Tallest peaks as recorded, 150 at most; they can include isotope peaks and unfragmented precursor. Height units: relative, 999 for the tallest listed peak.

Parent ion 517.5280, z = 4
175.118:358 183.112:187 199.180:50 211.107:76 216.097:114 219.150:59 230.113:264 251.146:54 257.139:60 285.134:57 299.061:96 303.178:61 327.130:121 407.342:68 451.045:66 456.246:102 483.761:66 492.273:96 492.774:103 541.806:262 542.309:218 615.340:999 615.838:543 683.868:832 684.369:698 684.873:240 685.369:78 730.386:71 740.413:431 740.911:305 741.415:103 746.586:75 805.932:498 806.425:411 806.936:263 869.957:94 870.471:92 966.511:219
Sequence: LNTQMIHFVPRDNVVQR
Match confidence: 99%
PTMs: none | Calculated monoisotopic mass: 2066.0844 Da | Bond coverage: 10 of 16 | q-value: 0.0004
Ions assigned:
175.118	y_1
211.107	b_2-NH3
216.097	int NT
230.113	int TQ
257.139	int HF-CO
285.134	int HF
303.178	y_2
456.246	y_11^3
483.761	y_8-NH3^2
492.273	y_8^2
492.774	y_8^2 M+1
541.806	y_9^2
542.309	y_9^2 M+1
615.340	y_10^2
615.838	y_10^2 M+1
683.868	y_11^2
684.369	y_11^2 M+1
684.873	y_11^2 M+2
685.369	y_11^2 M+3
730.386	y_6
740.413	y_12^2
740.911	y_12^2 M+1
741.415	y_12^2 M+2
805.932	y_13^2
869.957	y_14^2
966.511	y_8-NH3

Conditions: Sample conditions: organism: Trichodesmium; material: colonies of mixed morphology; setting: open ocean surface, subtropical Atlantic; extract: SDS protein extract, tryptic digest. The peptides result from digestion with trypsin. Mass spectrometer used: Q Exactive HF.